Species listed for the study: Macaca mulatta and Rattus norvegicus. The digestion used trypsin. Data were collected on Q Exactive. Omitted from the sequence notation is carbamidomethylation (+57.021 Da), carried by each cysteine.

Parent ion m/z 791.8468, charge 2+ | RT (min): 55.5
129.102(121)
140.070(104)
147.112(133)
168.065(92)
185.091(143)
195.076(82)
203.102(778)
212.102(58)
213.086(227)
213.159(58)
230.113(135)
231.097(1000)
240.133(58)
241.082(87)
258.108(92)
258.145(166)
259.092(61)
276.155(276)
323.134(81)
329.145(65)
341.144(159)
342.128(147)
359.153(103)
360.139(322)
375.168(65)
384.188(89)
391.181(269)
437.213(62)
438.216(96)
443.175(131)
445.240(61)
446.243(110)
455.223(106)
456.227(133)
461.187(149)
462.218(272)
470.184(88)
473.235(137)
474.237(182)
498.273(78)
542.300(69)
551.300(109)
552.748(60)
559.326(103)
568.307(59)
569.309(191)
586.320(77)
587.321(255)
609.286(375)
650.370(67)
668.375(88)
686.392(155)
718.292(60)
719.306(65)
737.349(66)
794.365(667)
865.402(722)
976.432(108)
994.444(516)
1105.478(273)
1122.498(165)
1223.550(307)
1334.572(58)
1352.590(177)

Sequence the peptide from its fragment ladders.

Precursor neutral mass is 1581.679 Da (m/z 791.8468, charge state 2+).

y ladder (C-terminus first), start = water + proton (19.018):
y1 147.112: +128.094 = K
y2 276.155: +129.043 = E
y3 391.181: +115.026 = D
y4 462.218: +71.037 = A
y5 609.286: +147.068 = F
y6 737.349: +128.063 = Q
y7 794.365: +57.016 = G
y8 865.402: +71.037 = A
y9 994.444: +129.042 = E
y10 1122.498: +128.054 = Q
y11 1223.550: +101.052 = T
y12 1352.590: +129.040 = E
Final y -> MH+: 230.10 = a gap that fits E + T, or M + V (order open)

b-ion series, N-terminus onward, starting at 1.007 (a proton):
b2 231.097: +230.090 = a gap that fits E + T, or M + V (order open)
b3 360.139: +129.042 = E
b4 461.187: +101.048 = T
b6 718.292: +257.105 = a gap that fits A + W, or E + Q (order open)

What the steps support is [gap 230.090]ETQEAGQFADEK; they leave the rest open.

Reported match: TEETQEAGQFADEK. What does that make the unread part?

The gap of 230.090 is TE, calculated 230.090.
Calculated mass 1581.679 Da; observed 1581.679 Da.

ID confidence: 0.99
Identified fragments: 147.112: y1, 276.155: y2, 391.181: y3, 462.218: y4, 609.286: y5, 737.349: y6, 794.365: y7, 865.402: y8, 994.444: y9, 1122.498: y10, 1223.550: y11, 1352.590: y12, 231.097: b2, 360.139: b3, 461.187: b4, 718.292: b6, 129.102: y1-H2O, 258.145: y2-H2O, 976.432: y9-H2O, 1105.478: y10-NH3, 552.748: y10-H2O²⁺, 1334.572: y12-H2O, 213.086: b2-H2O, 342.128: b3-H2O, 443.175: b4-H2O, 203.102: a2, 212.102: internal-TQ-H2O, 230.113: internal-TQ, 241.082: internal-EE-H2O, 258.108: internal-QE, 259.092: internal-EE, 329.145: internal-QEA, 341.144: internal-ETQ-H2O, 359.153: internal-ETQ